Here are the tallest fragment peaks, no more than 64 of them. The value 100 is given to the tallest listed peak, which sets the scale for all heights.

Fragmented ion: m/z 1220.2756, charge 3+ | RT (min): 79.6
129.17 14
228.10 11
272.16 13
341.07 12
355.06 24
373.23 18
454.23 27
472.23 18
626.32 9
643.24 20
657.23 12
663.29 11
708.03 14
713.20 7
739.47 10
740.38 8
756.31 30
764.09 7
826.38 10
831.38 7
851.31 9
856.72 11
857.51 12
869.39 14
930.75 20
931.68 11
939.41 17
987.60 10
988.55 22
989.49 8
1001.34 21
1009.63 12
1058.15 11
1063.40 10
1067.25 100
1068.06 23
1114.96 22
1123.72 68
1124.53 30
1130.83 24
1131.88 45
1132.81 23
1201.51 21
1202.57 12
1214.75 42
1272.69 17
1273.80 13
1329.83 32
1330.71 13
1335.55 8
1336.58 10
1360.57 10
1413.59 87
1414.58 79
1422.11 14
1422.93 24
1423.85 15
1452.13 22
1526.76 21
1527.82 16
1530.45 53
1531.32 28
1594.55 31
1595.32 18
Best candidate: TGITVKGTQDARELGNAFSADIPDFDLYSSNTVR - 0.90
Modifications: none; Elemental formula: C158H248N44O56; Precursor mass error: +3.8 ppm; Matched intensity: 53%; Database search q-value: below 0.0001
Peak identities: b3 at 272.16, b4-18 at 355.06, b4 at 373.23, b5-18 at 454.23, b5 at 472.23, b7 at 657.23, y6 at 663.29, y13^2+ at 764.09, y7 at 826.38, b17^2+ or y15^2+ at 856.72, b9-17 or b25^3+ at 869.39, b18^2+ at 930.75, y8 at 939.41, y18^2+ or b20^2+ at 1009.63, y29^3+ at 1063.40, b21^2+ at 1067.25, b22^2+ at 1123.72, y10 at 1201.51, y10 iso1 at 1202.57, y24^2+ at 1329.83, b26^2+ at 1360.57, y12 at 1413.59, y12 iso1 at 1414.58, y13 at 1526.76, y28^2+ at 1530.45, y29^2+ at 1594.55

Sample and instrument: For digestion, trypsin was used. The mass spectrometer used was Orbitrap Fusion, with HCD as the fragmentation method. Fragment m/z values are accurate only to about 0.5.